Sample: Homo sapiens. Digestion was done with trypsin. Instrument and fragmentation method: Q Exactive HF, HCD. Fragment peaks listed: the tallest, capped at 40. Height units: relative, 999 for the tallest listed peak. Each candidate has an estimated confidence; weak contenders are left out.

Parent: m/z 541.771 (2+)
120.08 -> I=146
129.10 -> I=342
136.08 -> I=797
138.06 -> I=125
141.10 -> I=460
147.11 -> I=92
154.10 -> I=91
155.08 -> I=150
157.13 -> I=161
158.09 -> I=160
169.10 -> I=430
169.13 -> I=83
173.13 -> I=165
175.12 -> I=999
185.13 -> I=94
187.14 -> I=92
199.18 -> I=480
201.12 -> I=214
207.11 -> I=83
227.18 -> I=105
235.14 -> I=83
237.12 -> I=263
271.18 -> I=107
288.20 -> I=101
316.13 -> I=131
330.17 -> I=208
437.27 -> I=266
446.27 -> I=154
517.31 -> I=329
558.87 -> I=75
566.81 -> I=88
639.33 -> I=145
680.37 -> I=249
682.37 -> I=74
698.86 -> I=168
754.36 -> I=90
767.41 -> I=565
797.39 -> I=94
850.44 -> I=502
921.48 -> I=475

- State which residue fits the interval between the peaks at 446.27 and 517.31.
  Observed difference: 71.04. Matching residue: alanine (A). Residue mass: 71.04.

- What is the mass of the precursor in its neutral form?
  The value is 1081.527 Da, the product of (m/z − 1.00728) and 2.

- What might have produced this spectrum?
  1) PAM[+15.9949]SYASALR	high, 99%

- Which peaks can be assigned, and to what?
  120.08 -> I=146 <?>
129.10 -> I=342 <?>
136.08 -> I=797 <immonium Y>
138.06 -> I=125 <?>
141.10 -> I=460 <a2>
147.11 -> I=92 <?>
154.10 -> I=91 <?>
155.08 -> I=150 <?>
157.13 -> I=161 <int AL-CO>
158.09 -> I=160 <y1-NH3>
169.10 -> I=430 <b2>
169.13 -> I=83 <?>
173.13 -> I=165 <?>
175.12 -> I=999 <y1>
185.13 -> I=94 <int AL>
187.14 -> I=92 <?>
199.18 -> I=480 <?>
201.12 -> I=214 <?>
207.11 -> I=83 <?>
227.18 -> I=105 <?>
235.14 -> I=83 <?>
237.12 -> I=263 <?>
271.18 -> I=107 <y2-NH3>
288.20 -> I=101 <y2>
316.13 -> I=131 <b3>
330.17 -> I=208 <?>
437.27 -> I=266 <?>
446.27 -> I=154 <y4>
517.31 -> I=329 <y5>
558.87 -> I=75 <?>
566.81 -> I=88 <?>
639.33 -> I=145 <?>
680.37 -> I=249 <y6>
682.37 -> I=74 <?>
698.86 -> I=168 <?>
754.36 -> I=90 <?>
767.41 -> I=565 <y7>
797.39 -> I=94 <?>
850.44 -> I=502 <y8-CH4SO>
921.48 -> I=475 <y9-CH4SO>

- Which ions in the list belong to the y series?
  y1, y2, y4, y5, y6 and y7.